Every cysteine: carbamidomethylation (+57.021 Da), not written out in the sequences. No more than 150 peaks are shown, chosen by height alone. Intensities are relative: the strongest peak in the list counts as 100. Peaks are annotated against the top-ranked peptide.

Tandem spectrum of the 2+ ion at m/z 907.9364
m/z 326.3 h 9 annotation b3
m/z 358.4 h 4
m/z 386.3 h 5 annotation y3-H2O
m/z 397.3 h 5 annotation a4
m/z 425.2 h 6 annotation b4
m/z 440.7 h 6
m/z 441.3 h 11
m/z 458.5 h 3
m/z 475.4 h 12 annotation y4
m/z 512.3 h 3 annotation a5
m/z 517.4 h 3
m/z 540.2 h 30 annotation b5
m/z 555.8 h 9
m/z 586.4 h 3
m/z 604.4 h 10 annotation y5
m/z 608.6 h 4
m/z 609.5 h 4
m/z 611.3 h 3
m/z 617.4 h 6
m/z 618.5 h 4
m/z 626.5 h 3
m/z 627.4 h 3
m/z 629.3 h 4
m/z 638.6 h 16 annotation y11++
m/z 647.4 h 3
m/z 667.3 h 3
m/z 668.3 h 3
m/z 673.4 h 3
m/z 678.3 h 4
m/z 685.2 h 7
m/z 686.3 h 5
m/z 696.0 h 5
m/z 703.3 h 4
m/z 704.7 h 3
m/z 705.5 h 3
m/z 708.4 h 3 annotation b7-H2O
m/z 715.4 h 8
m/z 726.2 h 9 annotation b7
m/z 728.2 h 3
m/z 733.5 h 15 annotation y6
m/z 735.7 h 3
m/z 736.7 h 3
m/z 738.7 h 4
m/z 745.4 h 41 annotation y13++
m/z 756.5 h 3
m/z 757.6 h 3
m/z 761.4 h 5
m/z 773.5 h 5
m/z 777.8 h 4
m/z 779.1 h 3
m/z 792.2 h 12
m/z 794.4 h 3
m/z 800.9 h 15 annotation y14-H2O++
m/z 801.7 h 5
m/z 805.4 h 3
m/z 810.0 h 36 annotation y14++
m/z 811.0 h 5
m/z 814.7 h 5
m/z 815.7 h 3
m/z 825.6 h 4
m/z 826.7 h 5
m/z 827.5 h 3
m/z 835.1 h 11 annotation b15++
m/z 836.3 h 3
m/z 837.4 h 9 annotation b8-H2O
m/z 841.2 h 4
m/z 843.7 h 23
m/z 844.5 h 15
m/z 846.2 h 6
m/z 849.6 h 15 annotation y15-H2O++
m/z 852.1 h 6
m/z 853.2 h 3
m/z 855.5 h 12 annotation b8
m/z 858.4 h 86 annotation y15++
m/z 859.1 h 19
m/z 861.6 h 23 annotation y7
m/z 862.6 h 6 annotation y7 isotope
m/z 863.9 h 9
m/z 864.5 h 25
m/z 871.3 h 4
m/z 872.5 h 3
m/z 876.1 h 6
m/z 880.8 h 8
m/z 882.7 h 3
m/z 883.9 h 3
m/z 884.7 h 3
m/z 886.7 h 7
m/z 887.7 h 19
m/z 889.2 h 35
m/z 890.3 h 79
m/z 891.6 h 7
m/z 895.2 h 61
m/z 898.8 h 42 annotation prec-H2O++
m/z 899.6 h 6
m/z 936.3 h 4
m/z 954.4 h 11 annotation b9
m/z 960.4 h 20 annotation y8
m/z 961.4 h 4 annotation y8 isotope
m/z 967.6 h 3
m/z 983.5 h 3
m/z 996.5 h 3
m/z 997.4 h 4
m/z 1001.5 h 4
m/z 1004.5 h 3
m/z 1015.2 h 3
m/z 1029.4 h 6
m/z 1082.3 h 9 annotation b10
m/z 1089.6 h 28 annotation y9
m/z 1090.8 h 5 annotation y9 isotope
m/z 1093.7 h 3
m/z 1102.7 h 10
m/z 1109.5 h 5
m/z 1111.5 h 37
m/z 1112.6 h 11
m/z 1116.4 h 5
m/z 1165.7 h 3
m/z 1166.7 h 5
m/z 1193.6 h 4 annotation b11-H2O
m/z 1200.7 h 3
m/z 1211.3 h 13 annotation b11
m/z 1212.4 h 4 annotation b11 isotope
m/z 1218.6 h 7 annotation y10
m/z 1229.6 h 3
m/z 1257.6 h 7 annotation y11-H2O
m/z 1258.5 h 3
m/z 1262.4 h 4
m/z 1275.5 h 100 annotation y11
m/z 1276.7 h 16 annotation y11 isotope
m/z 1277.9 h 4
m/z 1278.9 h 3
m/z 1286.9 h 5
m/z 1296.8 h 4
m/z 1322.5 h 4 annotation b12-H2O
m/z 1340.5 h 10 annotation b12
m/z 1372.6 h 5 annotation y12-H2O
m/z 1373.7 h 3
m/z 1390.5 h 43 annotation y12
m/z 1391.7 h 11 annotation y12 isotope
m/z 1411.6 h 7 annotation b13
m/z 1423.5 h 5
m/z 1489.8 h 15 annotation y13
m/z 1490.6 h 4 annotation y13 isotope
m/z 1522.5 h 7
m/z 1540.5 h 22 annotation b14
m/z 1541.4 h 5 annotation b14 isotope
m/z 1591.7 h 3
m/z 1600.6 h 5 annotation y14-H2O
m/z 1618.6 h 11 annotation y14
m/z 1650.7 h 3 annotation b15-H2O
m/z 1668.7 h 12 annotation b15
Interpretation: VPEVDGEEVQEEAEKK
How sure: 0.99
Next best: -
Mass error: +0.1 ppm | Explained intensity: 52% | Backbone bonds with an ion: 15 of 15 | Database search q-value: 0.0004 | Protein: RNA polymerase II degradation factor 1 (DEF1, P35732) | Protein positions: 314-329 | Residues whose order the peaks leave open: none

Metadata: organism=Saccharomyces cerevisiae. Sample details: material: daughter cells; treatment: alpha-factor synchronization; time: one cell cycle after G1 release; fraction: fraction 2. The peptides result from digestion with trypsin. The peptides were measured on LTQ Orbitrap. Fragments were measured at unit resolution, so match them within 0.5 m/z.